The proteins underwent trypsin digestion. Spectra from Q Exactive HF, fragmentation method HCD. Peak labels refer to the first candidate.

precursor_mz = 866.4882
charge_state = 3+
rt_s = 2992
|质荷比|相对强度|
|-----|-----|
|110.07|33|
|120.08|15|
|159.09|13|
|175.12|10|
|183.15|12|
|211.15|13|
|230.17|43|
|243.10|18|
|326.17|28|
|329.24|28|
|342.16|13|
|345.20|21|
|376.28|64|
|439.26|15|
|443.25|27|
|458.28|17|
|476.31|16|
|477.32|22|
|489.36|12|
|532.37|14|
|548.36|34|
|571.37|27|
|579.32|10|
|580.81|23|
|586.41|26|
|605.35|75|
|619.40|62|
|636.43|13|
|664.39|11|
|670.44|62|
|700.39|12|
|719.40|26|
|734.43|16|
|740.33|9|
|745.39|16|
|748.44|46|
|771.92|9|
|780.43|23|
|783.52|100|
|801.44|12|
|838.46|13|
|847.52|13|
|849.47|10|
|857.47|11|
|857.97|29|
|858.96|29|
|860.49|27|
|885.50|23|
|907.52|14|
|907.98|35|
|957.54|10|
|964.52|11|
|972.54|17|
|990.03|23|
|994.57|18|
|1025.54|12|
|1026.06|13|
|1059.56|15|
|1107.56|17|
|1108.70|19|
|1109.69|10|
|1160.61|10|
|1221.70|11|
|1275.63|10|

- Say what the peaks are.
  y1 (376.28); y2 (477.32); y3 (548.36); y4 (619.40); y5 (748.44); y6 (885.50); y6++ (443.25); y7 (972.54); y8 (1059.56); y9 (1160.61); y9++ (580.81); y10 (1275.63); y12++ (745.39); y15++ (907.98); y16++ (964.52); b1 (345.20); b2 (458.28); b3 (571.37); b4 (670.44); b5 (783.52); b16++ (990.03); b17++ (1025.54); precursor-H2O+++ (860.49); internal LP-CO (183.15); internal LP (211.15); internal PLD (326.17); internal LPLD (439.26); imm H (110.07); cleaved tag (230.17)

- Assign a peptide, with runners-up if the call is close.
  [+229.1629]-DILVLPLDLTDTSSHEAATK[+229.1629], probability 99%

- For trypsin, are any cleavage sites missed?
  There are none.